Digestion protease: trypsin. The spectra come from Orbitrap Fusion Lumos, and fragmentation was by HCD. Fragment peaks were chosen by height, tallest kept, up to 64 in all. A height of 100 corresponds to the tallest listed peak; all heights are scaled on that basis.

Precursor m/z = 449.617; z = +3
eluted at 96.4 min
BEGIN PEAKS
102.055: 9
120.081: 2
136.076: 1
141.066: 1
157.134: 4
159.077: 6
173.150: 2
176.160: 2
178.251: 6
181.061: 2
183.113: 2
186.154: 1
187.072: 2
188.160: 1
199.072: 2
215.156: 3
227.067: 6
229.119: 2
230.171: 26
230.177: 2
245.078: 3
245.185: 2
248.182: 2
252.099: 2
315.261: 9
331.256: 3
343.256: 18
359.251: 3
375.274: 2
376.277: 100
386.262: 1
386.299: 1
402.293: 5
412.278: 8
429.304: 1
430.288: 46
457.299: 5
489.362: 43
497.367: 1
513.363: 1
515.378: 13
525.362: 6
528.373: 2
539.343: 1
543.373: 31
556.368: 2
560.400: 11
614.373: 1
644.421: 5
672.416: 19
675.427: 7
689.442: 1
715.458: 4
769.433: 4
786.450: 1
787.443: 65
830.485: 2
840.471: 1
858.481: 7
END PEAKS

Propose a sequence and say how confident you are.
[TMT6plex]-LSLEDALK[TMT6plex] (99%)

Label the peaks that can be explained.
- 102.055: imm(E)
- 159.077: internal-DA-CO
- 187.072: internal-DA
- 227.067: internal-ED-H2O
- 230.171: cleaved tag
- 245.078: internal-ED
- 245.185: y2^2
- 315.261: a1
- 343.256: b1
- 359.251: y1-NH3
- 376.277: y1
- 402.293: a2
- 412.278: b2-H2O
- 430.288: b2
- 489.362: y2
- 515.378: a3
- 525.362: b3-H2O
- 543.373: b3
- 560.400: y3
- 644.421: a4
- 672.416: b4
- 675.427: y4
- 769.433: b5-H2O
- 787.443: b5
- 830.485: a6
- 840.471: b6-H2O
- 858.481: b6

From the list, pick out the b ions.
b1, b2, b3, b4, b5 and b6.

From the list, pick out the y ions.
y1, y2, y3 and y4.

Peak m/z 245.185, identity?
m/z 245.185 = y2^2; the last 2 residues (LK), charge 2+.